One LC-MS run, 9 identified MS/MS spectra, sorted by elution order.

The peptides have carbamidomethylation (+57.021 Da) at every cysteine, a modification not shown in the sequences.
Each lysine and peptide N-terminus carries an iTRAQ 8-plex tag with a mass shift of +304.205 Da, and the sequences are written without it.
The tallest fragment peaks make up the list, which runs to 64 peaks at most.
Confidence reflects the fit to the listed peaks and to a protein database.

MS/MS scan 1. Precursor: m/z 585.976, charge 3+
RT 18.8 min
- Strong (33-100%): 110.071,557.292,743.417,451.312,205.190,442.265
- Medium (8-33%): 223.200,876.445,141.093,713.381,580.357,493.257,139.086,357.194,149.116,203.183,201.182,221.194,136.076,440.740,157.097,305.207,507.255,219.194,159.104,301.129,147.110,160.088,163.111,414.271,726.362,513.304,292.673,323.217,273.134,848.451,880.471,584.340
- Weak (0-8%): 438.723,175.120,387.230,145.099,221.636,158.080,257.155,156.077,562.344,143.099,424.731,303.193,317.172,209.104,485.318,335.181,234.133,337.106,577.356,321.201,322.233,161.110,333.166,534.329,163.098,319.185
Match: HAAEYHYEK
Match confidence: firm, 99%
Mods: only the fixed ones
Elemental formula: C66[13C]14H118N20[15N]2O22
Share of listed intensity explained: 49%
Neutral mass: 1754.906 Da
Residues the ladder does not order: none
Identified fragments: y1 = 451.312 | y2 = 580.357 | y3 = 743.417 | y4 = 880.471 | y4^2 = 440.740 | b1 = 442.265 | b1^2 = 221.636 | b2 = 513.304 | b2^2 = 257.155 | b3 = 584.340 | b3^2 = 292.673 | b4 = 713.381 | b4^2 = 357.194 | b5 = 876.445 | b5^2 = 438.723 | b6^2 = 507.255 | y2-H2O = 562.344 | a1 = 414.271 | a5 = 848.451 | internal YH-CO = 273.134 | internal YH = 301.129 | imm H = 110.071 | imm Y = 136.076 | cleaved tag = 305.207

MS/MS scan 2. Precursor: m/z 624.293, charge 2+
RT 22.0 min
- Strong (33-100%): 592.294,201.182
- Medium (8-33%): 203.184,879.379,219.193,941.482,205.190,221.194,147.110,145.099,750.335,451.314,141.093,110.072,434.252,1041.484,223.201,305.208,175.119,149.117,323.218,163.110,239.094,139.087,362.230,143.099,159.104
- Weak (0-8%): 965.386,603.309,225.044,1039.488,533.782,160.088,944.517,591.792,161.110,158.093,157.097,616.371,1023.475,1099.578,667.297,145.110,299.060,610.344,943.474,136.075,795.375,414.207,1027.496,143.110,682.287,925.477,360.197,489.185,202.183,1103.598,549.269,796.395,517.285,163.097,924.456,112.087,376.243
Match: EM[Oxidation]FCGAGR
Match confidence: good, 90%
Mods: oxidation on M2
Elemental formula: C44[13C]7H82N15[15N]O16S2
Share of listed intensity explained: 24%
Neutral mass: 1246.571 Da
Residues the ladder does not order: F3-C4, G5-G7
Identified fragments: y1 = 175.119 | y4 = 360.197 | y6 = 667.297 | b1 = 434.252 | y1-NH3 = 158.093 | y7-CH4SO = 750.335 | precursor-CH4SO^2 = 592.294 | imm R-NH3 = 112.087

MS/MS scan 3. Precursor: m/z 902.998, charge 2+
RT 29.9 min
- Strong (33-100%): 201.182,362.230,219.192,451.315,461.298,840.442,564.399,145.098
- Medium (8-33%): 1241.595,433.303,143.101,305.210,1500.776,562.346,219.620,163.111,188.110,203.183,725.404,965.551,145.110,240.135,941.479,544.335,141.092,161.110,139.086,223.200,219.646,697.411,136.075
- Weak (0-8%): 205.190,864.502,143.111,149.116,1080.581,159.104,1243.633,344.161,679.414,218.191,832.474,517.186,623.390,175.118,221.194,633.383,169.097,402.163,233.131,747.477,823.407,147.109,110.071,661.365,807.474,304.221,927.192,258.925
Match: GVTYDTGGADIK
Match confidence: firm, 99%
Mods: only the fixed ones
Elemental formula: C65[13C]14H129N19[15N]2O26
Share of listed intensity explained: 47%
Neutral mass: 1803.981 Da
Residues the ladder does not order: G8-A9
Identified fragments: y1 = 451.315 | y2 = 564.399 | y3 = 679.414 | y5 = 807.474 | y6 = 864.502 | y7 = 965.551 | y8 = 1080.581 | y9 = 1243.633 | b1 = 362.230 | b2 = 461.298 | b3 = 562.346 | b4 = 725.404 | b5 = 840.442 | b6 = 941.479 | b10 = 1241.595 | b3-H2O = 544.335 | a2 = 433.303 | a4 = 697.411 | imm Y = 136.075 | cleaved tag = 305.210

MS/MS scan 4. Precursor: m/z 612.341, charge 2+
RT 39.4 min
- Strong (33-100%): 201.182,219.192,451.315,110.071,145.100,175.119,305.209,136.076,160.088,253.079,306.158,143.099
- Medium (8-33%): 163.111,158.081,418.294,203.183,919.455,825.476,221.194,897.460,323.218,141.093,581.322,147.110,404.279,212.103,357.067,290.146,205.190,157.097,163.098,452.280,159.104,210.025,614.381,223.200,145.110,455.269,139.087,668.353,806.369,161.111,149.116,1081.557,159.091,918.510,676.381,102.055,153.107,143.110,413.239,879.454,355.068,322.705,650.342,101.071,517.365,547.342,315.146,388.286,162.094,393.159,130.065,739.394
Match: IEEIEMR
Match confidence: good, 90%
Mods: only the fixed ones
Elemental formula: C45[13C]7H90N13[15N]O17S
Share of listed intensity explained: 12%
Neutral mass: 1222.667 Da
Residues the ladder does not order: I4-E5
Identified fragments: y1 = 175.119 | y2 = 306.158 | y6 = 806.369 | b1 = 418.294 | b2 = 547.342 | b3 = 676.381 | b5 = 918.510 | imm E = 102.055

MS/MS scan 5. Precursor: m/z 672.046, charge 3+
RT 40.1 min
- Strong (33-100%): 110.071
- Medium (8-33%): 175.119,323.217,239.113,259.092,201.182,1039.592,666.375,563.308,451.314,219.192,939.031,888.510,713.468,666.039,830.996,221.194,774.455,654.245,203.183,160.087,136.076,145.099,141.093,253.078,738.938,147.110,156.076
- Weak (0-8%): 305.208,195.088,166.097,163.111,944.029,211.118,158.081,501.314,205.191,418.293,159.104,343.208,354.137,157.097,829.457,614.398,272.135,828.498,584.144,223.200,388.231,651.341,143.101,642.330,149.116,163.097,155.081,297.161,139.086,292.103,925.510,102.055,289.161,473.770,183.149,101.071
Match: HTDLAGSSLDVILVNR
Match confidence: good, 90%
Mods: only the fixed ones
Elemental formula: C80[13C]7H148N25[15N]O28
Share of listed intensity explained: 33%
Neutral mass: 2013.116 Da
Residues the ladder does not order: H1-L9
Identified fragments: y1 = 175.119 | y2 = 289.161 | y3 = 388.231 | y4 = 501.314 | y5 = 614.398 | y6 = 713.468 | y7 = 828.498 | b10^2 = 651.341 | y2-NH3 = 272.135 | b10-H2O^2 = 642.330 | precursor-H2O^3 = 666.039 | precursor-NH3^3 = 666.375 | imm H = 110.071

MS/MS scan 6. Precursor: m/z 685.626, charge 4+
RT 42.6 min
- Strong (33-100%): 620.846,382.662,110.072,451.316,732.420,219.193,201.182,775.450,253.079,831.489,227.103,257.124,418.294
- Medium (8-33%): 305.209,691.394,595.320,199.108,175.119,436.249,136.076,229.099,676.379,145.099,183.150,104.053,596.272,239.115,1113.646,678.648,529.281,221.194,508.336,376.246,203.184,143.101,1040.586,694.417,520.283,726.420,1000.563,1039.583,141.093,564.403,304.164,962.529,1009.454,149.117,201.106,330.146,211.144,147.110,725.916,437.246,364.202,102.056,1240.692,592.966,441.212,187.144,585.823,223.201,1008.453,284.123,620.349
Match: AAGLDVMTPEPLPPDHELTK
Match confidence: good, 90%
Mods: only the fixed ones
Elemental formula: C108[13C]14H199N29[15N]2O37S
Share of listed intensity explained: 30%
Neutral mass: 2738.475 Da
Residues the ladder does not order: A2-D5, T8-E10, P11-L12, P13-T19
Identified fragments: y1 = 451.316 | y8 = 1240.692 | y8^2 = 620.846 | y10^2 = 725.916 | b1 = 376.246 | b5 = 732.420 | b6 = 831.489 | b7 = 962.529 | internal MTP = 330.146 | imm E = 102.056 | imm M = 104.053 | imm H = 110.072 | y10^2 iso1 = 726.420

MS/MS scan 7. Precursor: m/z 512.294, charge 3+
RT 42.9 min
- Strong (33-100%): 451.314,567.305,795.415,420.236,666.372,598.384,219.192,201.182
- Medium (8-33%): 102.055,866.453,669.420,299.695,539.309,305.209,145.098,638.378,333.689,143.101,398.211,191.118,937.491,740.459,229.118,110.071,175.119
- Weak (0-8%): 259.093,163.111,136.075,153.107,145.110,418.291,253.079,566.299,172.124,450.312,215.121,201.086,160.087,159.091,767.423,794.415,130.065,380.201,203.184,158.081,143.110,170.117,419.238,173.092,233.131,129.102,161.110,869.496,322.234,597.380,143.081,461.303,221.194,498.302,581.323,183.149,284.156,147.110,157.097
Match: DFVEAAFK
Match confidence: firm, 99%
Mods: only the fixed ones
Elemental formula: C58[13C]14H111N15[15N]2O19
Share of listed intensity explained: 66%
Neutral mass: 1533.860 Da
Residues the ladder does not order: none
Identified fragments: y1 = 451.314 | y2 = 598.384 | y2^2 = 299.695 | y3 = 669.420 | y4 = 740.459 | y5 = 869.496 | b1 = 420.236 | b2 = 567.305 | b3 = 666.372 | b4 = 795.415 | b5 = 866.453 | b6 = 937.491 | a2 = 539.309 | a3 = 638.378 | a4 = 767.423 | internal AA = 143.081 | internal EA-CO = 173.092 | internal EA = 201.086 | internal VE = 229.118 | imm E = 102.055 | cleaved tag = 305.209

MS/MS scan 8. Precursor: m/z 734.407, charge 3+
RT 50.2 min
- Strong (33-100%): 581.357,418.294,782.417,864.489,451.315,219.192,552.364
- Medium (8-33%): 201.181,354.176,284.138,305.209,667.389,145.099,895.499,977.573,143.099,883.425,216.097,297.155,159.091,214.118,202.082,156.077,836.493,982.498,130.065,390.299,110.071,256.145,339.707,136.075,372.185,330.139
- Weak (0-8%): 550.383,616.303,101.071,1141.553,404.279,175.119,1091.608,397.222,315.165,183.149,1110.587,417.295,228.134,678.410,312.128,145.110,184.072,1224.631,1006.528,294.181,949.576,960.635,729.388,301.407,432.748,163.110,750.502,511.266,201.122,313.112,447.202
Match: IYPWINSQIDDTK
Match confidence: firm, 99%
Mods: only the fixed ones
Elemental formula: C87[13C]14H157N23[15N]2O29
Share of listed intensity explained: 67%
Neutral mass: 2200.199 Da
Residues the ladder does not order: S7-Q8
Identified fragments: y1 = 451.315 | y2 = 552.364 | y3 = 667.389 | y4 = 782.417 | y5 = 895.499 | y7 = 1110.587 | y8 = 1224.631 | b1 = 418.294 | b2 = 581.357 | b3 = 678.410 | b4 = 864.489 | b5 = 977.573 | b6 = 1091.608 | y6-NH3 = 1006.528 | a1 = 390.299 | a4 = 836.493 | a5 = 949.576 | internal NS-H2O = 184.072 | internal NS = 202.082 | internal SQ = 216.097 | internal IN = 228.134 | internal PW-CO = 256.145 | internal PW = 284.138 | internal INS-H2O = 297.155 | internal NSQ-H2O = 312.128 | internal INS = 315.165 | internal NSQ = 330.139 | internal PWI = 397.222 | internal YPW = 447.202 | internal PWIN = 511.266 | imm Q = 101.071 | imm Y = 136.075 | imm W = 159.091 | cleaved tag = 305.209

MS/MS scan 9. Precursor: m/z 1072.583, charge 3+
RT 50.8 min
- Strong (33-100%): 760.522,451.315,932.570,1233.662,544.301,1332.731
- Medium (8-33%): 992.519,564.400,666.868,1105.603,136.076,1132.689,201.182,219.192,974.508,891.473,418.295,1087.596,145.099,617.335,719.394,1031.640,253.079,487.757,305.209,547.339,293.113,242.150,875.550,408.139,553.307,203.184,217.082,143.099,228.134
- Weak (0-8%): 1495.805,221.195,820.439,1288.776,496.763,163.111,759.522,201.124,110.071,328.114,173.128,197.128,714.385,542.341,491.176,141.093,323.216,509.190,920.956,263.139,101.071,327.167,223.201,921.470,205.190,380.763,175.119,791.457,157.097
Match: LEGDTATIQVYEDTSGVTVGDPVLK
Match confidence: firm, 99%
Mods: only the fixed ones
Elemental formula: C127[13C]14H231N33[15N]2O49
Share of listed intensity explained: 68%
Neutral mass: 3214.727 Da
Residues the ladder does not order: G3-D4, E12-S15, G16-V17, P22-V23
Identified fragments: y1 = 451.315 | y2 = 564.400 | y4 = 760.522 | y4^2 = 380.763 | y5 = 875.550 | y6 = 932.570 | y7 = 1031.640 | y8 = 1132.689 | y10 = 1288.776 | b1 = 418.295 | b2 = 547.339 | b4 = 719.394 | b5 = 820.439 | b6 = 891.473 | b7 = 992.519 | b8 = 1105.603 | b9 = 1233.662 | b10 = 1332.731 | b11 = 1495.805 | b7-H2O = 974.508 | b8-H2O = 1087.596 | internal GV = 157.097 | internal VT-CO = 173.128 | internal PV = 197.128 | internal VT = 201.124 | internal DT = 217.082 | internal QV = 228.134 | internal IQ = 242.150 | internal VY = 263.139 | internal YE = 293.113 | internal YED = 408.139 | internal YEDT = 509.190 | imm Q = 101.071 | imm Y = 136.076

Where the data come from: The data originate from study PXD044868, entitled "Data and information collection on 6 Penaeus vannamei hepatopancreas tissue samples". Taxon: Penaeus vannamei. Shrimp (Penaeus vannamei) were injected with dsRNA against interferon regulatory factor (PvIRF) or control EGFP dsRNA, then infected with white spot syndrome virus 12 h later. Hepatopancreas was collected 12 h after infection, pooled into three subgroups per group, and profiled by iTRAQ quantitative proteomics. The protease here was trypsin. Tandem mass spectra were obtained on Q Exactive HF.